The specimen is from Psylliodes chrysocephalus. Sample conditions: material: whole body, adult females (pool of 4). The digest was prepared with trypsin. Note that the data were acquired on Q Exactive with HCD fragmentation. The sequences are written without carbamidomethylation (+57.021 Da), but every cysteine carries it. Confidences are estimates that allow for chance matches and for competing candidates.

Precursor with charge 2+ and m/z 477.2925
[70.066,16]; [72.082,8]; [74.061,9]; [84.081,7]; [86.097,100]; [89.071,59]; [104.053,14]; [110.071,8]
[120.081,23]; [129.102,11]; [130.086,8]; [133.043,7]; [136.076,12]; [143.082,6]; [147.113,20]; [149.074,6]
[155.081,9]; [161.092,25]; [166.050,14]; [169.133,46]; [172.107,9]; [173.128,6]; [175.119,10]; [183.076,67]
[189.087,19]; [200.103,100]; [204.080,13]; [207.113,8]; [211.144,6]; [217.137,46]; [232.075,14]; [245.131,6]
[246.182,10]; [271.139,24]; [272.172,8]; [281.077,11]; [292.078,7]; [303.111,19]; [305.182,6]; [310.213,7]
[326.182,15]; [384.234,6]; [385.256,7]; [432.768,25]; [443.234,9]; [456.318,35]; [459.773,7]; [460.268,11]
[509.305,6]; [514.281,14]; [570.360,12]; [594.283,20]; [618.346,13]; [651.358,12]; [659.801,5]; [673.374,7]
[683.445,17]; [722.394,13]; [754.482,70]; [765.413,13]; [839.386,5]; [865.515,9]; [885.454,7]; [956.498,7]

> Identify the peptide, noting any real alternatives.
AQALNPLVK, 99%

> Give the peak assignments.
immonium L/I	86.097
b2+	200.103
y7+	754.482
b2-NH3+	183.076
y4+	456.318
b3+	271.139
y1+	147.113
y6+	683.445
immonium P	70.066
y5+	570.360
y1-H2O+	129.102
y2+	246.182
y8-NH3+	865.515
a2+	172.107
immonium V	72.082
y1-NH3+	130.086
internal PLV	310.213
immonium K-NH3	84.081
internal PL	211.144
Probable second peptide in the scan: IMCAAYAHELPR [z=3] - y1+ 175.119, b2+ 245.131, y2+ 272.172, y3+ 385.256, y5+ 651.358, y6+ 722.394, y7+ 885.454, y8+ 956.498